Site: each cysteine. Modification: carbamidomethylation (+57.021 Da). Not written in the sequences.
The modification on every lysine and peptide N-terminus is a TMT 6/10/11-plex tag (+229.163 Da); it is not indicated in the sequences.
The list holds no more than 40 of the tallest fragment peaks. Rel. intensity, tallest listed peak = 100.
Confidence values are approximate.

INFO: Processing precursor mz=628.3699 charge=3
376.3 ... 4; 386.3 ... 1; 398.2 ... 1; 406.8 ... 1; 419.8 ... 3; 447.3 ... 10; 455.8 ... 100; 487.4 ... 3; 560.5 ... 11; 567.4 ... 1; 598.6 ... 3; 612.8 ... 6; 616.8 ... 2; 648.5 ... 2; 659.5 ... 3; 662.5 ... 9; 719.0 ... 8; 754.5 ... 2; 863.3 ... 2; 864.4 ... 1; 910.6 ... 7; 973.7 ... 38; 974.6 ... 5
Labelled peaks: 376.3 [y1 +K], 447.3 [y2 +A], 560.5 [y3 +L], 659.5 [y4 +V], 973.7 [y7 +PGC], 487.4 [y7²⁺], 386.3 [b1 +R], 910.6 [b7], 455.8 [b7²⁺], 612.8 [b10²⁺ +PGC], 662.5 [b11²⁺ +V], 719.0 [b12²⁺ +L], 754.5 [b13²⁺ +A], 974.6 [y7 iso1]
Top hit: RPGAALDPGCVLAK
Confidence in the match: 99%
Next best: none found
Molecular formula: C77[13C]8H145N21[15N]2O22S; Calculated mass: 1882.0864 Da; Bonds covered: 6 of 13; Source protein: Acetyl-CoA carboxylase 1 (ACACA, Q13085); Location: 804-817; Species: Homo sapiens; Precursor neutral mass: 1882.088 Da; Order not fixed by the main ion series: P2-D7, P8-C10

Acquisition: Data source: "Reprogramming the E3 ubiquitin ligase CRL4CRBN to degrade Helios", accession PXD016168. The sample is from Homo sapiens. Sample conditions: run type: fraction series; strain: Jurkat; material: cells; health: T-cell acute lymphoblastic leukemia cell line; time: 4 hours; tmt channels: vehicle (DMSO) x3, ALV1 1 µM, ALV2 1 µM; fraction: 8. Enzyme: trypsin. Recorded with CID fragmentation (instrument: Orbitrap Fusion Lumos). Fragment m/z values are accurate only to about 0.5.